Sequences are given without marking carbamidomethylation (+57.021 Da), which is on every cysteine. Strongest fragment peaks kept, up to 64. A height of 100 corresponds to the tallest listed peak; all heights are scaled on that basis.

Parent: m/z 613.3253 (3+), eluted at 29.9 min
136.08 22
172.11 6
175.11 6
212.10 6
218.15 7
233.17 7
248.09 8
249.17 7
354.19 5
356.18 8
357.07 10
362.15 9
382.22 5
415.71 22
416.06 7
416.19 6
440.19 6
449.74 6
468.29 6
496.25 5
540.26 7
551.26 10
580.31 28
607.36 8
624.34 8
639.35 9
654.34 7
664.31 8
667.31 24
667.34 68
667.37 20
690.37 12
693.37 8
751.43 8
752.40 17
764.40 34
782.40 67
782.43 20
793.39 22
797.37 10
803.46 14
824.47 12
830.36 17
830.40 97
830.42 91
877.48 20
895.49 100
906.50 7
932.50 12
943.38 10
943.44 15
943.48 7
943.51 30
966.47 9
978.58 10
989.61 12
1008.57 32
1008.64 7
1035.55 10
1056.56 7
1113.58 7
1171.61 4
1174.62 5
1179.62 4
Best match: LAGPGVETGIIYSNFTAK (prob. 90%)
Calculated mass: 1836.9622 Da
Precursor error: -4.4 ppm
Cleavages seen: 8 of 17
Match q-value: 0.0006
From protein: TLDc domain-containing protein (X801_07799, A0A1S8WPI7)
Organism: Opisthorchis viverrini
Residues the ladder does not order: L1-E7, N14-T16, A17-K18
Fragment matches: 895.49 b10, 830.40 y7, 667.34 y6, 782.40 b9, 764.40 b9-H2O, 1008.57 b11, 580.31 y5, 136.08 immonium Y, 415.71 y7(2+), 877.48 b10-H2O, 624.34 b7, 218.15 y2, 943.48 y8, 1056.56 y9, 1113.58 y10, 1171.61 b12

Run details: Material from Opisthorchis viverrini was analysed. Recorded for this sample: material: extracellular vesicles pelleting at 15,000 g (microvesicles); extract: EV cargo (luminal) proteins. The digesting enzyme was trypsin. The peptides were measured on TripleTOF 6600.